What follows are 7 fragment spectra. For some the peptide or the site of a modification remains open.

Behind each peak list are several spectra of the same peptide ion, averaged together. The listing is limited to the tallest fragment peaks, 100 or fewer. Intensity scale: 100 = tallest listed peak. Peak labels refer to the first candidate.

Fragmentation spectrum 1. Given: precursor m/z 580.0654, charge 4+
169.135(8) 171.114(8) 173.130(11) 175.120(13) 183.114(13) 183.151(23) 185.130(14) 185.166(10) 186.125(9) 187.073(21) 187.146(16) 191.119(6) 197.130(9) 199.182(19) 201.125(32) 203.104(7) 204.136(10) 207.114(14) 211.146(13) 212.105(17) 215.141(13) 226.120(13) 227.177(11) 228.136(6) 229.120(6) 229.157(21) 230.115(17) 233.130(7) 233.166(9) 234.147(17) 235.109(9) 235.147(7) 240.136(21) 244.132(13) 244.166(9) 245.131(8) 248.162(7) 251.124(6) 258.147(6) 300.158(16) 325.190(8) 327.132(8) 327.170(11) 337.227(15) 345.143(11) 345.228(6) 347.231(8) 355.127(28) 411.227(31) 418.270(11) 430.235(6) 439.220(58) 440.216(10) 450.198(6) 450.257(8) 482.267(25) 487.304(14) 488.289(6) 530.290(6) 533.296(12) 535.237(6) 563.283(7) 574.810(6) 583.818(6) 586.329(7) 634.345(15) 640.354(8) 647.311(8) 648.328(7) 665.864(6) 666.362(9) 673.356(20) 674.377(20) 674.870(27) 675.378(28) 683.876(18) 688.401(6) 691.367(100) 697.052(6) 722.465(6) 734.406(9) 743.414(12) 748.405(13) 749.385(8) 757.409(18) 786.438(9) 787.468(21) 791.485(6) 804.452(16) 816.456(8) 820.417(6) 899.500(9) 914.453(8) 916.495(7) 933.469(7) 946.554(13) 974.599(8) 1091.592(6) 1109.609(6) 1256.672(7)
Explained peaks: y2 at 234.15, y3 at 347.23, y4 at 418.27, y5 at 533.30, y6 at 634.35, y7 at 691.37, y8 at 804.45, b2 at 258.15, b10(2+) at 583.82, b11(2+) at 640.35, b12(2+) at 683.88, b13(2+) at 757.41, y4-NH3(2+) at 201.13, y7-H2O at 673.36, y8-H2O at 786.44, b2-H2O at 240.14, b10-H2O(2+) at 574.81, b12-H2O(2+) at 674.87, b13-H2O(2+) at 748.41, internal DAL at 300.16, internal GTDA at 345.14, internal PLRIEL at 722.47, y2 iso1 at 235.15, b12-H2O(2+) iso1 at 675.38
Peptide call: EKN[+0.9840]GQPLRIELSFIGTDALSK - 99%
Protein match: Nickel-binding periplasmic protein (nikA, P33590)
Location: 356-376
Residues whose order the peaks leave open: E1-K2, N3-E10, S20-K21

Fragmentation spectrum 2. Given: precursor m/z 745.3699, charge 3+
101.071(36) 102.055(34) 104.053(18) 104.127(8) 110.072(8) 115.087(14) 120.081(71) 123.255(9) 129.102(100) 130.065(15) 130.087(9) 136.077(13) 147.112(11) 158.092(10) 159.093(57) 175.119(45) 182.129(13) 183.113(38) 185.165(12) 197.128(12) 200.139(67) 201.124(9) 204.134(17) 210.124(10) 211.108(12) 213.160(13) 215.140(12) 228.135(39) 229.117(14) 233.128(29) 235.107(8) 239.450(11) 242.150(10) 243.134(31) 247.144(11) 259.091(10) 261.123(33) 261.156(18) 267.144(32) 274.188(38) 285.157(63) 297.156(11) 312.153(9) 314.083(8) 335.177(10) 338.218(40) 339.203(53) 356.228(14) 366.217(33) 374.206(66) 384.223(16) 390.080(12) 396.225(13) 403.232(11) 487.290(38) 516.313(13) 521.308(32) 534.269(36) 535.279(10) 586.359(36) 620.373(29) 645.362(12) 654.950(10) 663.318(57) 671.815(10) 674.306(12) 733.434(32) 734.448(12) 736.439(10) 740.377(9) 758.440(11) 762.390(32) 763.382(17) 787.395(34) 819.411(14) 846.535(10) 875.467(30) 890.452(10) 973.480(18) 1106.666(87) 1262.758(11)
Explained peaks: y1 at 147.11, y2 at 204.13, y3 at 335.18, y6 at 762.39, y7 at 819.41, y8 at 890.45, b6 at 674.31, b7 at 787.40, b8 at 973.48, y1-H2O at 129.10, y1-NH3 at 130.09, immonium Q at 101.07, immonium E at 102.06, immonium M at 104.05, immonium Y at 136.08, immonium W at 159.09, y6 iso1 at 763.38
Peptide call: DPAQVYLWLEEAGWQIMGK - 90%
Protein match: tRNA 5-carboxymethoxyuridine methyltransferase (cmoM, P36566)
Location: 187-205
Residues whose order the peaks leave open: D1-Y6, L9-E11, W14-I16

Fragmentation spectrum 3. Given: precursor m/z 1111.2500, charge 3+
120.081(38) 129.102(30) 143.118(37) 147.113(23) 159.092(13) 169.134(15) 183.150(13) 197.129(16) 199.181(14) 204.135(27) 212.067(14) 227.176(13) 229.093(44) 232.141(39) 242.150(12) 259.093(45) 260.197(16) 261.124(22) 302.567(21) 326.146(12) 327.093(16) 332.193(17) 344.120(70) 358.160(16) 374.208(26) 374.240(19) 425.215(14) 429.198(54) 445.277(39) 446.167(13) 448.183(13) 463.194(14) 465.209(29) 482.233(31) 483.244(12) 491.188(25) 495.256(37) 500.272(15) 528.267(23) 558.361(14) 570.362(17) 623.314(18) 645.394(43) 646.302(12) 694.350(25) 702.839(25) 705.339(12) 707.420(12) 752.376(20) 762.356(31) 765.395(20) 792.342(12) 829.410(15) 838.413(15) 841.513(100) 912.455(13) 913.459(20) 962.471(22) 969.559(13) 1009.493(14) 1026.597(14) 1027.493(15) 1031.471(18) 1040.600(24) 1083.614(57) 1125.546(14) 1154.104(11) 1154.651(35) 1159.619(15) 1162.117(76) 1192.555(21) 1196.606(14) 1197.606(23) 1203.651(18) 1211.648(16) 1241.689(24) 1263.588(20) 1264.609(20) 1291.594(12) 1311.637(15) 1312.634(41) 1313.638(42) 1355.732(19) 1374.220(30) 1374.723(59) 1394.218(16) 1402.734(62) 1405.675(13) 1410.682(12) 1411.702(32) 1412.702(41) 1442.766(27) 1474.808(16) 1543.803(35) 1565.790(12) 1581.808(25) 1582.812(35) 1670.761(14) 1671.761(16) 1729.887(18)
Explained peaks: y1 at 147.11, y2 at 260.20, y6 at 570.36, y7 at 707.42, y9 at 969.56, y10 at 1040.60, y11 at 1203.65, y14 at 1474.81, y1-H2O at 129.10, b4-H2O at 425.22
Peptide call: EKANSNIC[+57.0215]TSQVLLAN[+0.9840]IASLYAVYHGPVGLK - 40%; else EKANSN[+0.9840]IC[+57.0215]TSQVLLANIASLYAVYHGPVGLK - 40%; else EKAN[+0.9840]SNIC[+57.0215]TSQVLLANIASLYAVYHGPVGLK - 10%
Localization is not certain.
Protein match: Glycine dehydrogenase (decarboxylating) (gcvP, P33195)
Location: 328-358

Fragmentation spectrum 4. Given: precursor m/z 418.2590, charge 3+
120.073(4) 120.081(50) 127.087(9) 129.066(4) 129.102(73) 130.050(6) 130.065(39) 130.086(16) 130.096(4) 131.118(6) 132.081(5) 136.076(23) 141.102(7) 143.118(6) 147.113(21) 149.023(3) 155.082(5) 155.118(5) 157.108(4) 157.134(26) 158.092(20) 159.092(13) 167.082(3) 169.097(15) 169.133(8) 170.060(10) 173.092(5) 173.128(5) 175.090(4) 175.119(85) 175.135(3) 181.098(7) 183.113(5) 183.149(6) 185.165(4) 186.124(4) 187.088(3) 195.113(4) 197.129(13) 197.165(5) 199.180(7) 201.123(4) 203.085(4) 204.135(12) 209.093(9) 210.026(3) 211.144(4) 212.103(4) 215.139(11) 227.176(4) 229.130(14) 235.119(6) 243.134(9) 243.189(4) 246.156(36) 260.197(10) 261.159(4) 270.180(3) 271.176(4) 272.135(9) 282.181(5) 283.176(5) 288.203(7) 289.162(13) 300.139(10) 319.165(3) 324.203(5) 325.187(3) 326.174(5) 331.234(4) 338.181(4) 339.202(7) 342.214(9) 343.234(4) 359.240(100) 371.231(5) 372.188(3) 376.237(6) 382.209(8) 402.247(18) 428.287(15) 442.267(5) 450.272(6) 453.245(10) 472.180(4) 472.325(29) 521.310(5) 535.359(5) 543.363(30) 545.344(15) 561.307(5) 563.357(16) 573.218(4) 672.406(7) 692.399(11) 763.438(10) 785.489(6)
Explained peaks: y1 at 175.12, y2 at 246.16, y3 at 359.24, y4 at 472.33, y5 at 543.36, y6 at 672.41, y7 at 785.49, y1-H2O at 157.11, y1-NH3 at 158.09, y2-NH3 at 229.13, y3-NH3 at 342.21, b2-H2O at 209.09, b4-H2O at 450.27, b5-H2O at 563.36, b5-H2O(2+) at 282.18, b6-H2O at 692.40, b7-H2O at 763.44, internal KLE at 371.23, internal KLEA at 442.27
Peptide call: EPLKLEAILAR - 99%
Protein match: DNA-binding transcriptional activator MhpR (mhpR, P77569)
Location: 181-191
Residues whose order the peaks leave open: E1-K4

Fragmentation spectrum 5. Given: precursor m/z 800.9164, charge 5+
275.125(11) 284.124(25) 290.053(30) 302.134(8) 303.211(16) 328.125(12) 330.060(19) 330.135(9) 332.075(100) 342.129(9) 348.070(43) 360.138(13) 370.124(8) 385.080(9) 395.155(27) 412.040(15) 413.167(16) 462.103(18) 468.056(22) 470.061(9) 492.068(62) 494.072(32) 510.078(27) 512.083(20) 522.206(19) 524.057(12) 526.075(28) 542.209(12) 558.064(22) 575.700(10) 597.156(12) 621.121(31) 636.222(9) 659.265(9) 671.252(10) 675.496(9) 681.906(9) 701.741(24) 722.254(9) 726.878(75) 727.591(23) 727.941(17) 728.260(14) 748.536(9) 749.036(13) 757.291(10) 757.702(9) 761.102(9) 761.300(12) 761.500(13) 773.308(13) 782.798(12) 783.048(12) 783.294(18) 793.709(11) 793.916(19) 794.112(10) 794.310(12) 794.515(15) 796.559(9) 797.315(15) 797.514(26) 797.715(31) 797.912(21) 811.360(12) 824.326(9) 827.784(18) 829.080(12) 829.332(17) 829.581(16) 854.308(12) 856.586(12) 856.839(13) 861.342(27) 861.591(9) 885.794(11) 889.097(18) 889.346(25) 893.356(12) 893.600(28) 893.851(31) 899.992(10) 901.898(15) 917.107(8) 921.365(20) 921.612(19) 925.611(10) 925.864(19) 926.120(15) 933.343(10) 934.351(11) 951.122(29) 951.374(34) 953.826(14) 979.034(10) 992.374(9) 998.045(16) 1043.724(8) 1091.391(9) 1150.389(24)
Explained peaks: y3 at 328.13, y5 at 522.21, y6 at 659.27, y6(2+) at 330.14, y8 at 773.31, y9 at 933.34, y11 at 1150.39, y11(2+) at 575.70, y13(2+) at 701.74, y15(2+) at 827.78, y17(2+) at 953.83, y17(3+) at 636.22, y18(3+) at 681.91, y19(3+) at 727.59, y23(3+) at 854.31, y24(3+) at 899.99, b3 at 302.13, b3-H2O at 284.12, b4-H2O at 413.17, b5-H2O at 542.21, b6-H2O at 671.25, b17-H2O(2+) at 901.90, precursor-H2O(5+) at 797.32, precursor-NH3(5+) at 797.51, precursor-NH3(5+) iso1 at 797.72, precursor-NH3(5+) iso2 at 797.91, y9 iso1 at 934.35
Peptide call: EATEEELAHGHVHGAHDHHHDHDHDGC[+57.0215]C[+57.0215]GGHGHDHG - 90%
Protein match: FKBP-type peptidyl-prolyl cis-trans isomerase SlyD (slyD, P0A9K9)
Location: 141-176
Residues whose order the peaks leave open: E1-T3, E4-V12, G14-D17, H20-D21, H22-D23, H24-D25, G26-C27, G32-H33, D34-G36

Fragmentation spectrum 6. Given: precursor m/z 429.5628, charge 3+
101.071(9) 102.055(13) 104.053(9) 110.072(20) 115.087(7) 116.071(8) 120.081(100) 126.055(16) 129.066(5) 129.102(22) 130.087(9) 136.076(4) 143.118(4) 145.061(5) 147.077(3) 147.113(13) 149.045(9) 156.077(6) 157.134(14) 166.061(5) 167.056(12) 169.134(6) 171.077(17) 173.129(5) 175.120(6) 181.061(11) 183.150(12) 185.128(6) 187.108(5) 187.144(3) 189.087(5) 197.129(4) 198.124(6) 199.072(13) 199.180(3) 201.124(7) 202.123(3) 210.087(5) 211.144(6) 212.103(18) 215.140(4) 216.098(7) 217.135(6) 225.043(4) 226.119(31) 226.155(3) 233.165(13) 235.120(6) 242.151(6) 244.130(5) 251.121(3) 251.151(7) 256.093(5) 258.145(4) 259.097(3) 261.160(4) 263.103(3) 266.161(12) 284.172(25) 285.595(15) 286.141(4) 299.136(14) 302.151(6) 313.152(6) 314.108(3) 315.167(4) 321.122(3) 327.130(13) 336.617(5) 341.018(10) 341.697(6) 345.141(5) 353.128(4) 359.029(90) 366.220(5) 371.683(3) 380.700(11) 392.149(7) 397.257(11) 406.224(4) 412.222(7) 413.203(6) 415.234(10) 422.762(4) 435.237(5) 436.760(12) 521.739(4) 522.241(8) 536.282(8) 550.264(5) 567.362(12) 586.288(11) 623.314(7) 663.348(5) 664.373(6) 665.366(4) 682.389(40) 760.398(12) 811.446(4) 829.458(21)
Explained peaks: y1 at 147.11, y2 at 284.17, y3 at 397.26, y5 at 567.36, y6 at 682.39, y6(2+) at 341.70, y7 at 829.46, y7(2+) at 415.23, b4 at 345.14, y1-H2O at 129.10, y1-NH3 at 130.09, y2-H2O at 266.16, y6-NH3 at 665.37, b2-H2O at 199.07, b3-H2O at 256.09, b4-H2O at 327.13, a1 at 102.06, a2 at 189.09, internal SGA at 216.10, internal GAI at 242.15, internal N[+0.9840]GI at 286.14, immonium H at 110.07, immonium F at 120.08
Peptide call: ESGAIFN[+0.9840]GIIHK - 99%
Protein match: Ribosomal RNA large subunit methyltransferase F (rlmF, P75782)
Location: 164-175
Residues whose order the peaks leave open: E1-A4, G8-I9

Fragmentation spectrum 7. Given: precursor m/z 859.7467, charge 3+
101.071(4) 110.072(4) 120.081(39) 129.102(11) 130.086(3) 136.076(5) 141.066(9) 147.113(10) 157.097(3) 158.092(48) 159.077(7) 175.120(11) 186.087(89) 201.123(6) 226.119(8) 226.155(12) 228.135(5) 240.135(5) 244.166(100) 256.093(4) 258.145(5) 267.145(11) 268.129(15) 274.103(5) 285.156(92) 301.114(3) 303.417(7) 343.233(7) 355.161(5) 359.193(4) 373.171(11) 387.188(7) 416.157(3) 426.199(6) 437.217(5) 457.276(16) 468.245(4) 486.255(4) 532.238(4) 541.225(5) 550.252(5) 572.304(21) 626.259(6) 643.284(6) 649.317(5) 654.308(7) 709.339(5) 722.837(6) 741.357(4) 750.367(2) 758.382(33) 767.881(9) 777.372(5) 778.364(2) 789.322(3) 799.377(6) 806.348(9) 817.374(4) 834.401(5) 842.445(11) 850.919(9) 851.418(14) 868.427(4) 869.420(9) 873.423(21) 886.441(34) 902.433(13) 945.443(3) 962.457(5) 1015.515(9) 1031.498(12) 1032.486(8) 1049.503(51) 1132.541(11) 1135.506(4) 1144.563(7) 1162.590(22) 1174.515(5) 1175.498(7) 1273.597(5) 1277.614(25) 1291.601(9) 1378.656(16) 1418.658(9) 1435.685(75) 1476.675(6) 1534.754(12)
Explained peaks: y1 at 147.11, y2 at 244.17, y3 at 343.23, y4 at 457.28, y5 at 572.30, y6 at 758.38, y7 at 886.44, y8 at 1049.50, y9 at 1162.59, y10 at 1277.61, y11 at 1378.66, y12 at 1435.69, y13 at 1534.75, y13(2+) at 767.88, y1-H2O at 129.10, y1-NH3 at 130.09, y2-H2O at 226.16, y6-NH3 at 741.36, y7-H2O at 868.43, y7-NH3 at 869.42, y8-H2O at 1031.50, y8-NH3 at 1032.49, y12-NH3 at 1418.66, y12-H2O(2+) at 709.34, internal GT-H2O at 141.07, internal VG at 157.10, internal GQ-CO at 158.09, internal GT at 159.08, internal GQ at 186.09, internal AVG at 228.14, internal VGT-H2O at 240.14, internal GTD-H2O at 256.09, internal VGT at 258.15, internal GTD at 274.10, internal VGQ at 285.16, internal GQN[+0.9840] at 301.11, internal VGTD at 373.17, internal GTDL at 387.19, internal WDN at 416.16, internal DNVP at 426.20, immonium Q at 101.07, immonium Y at 136.08
Peptide call: E[-18.0106]AGYVAVGQN[+0.9840]AVGTDLYQWDNVPK - 98%
Protein match: Ferrienterobactin receptor (fepA, P05825)
Location: 559-582
Residues whose order the peaks leave open: E1-A11

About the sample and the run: The biological source of the sample is Escherichia coli. Fragmentation mode: HCD.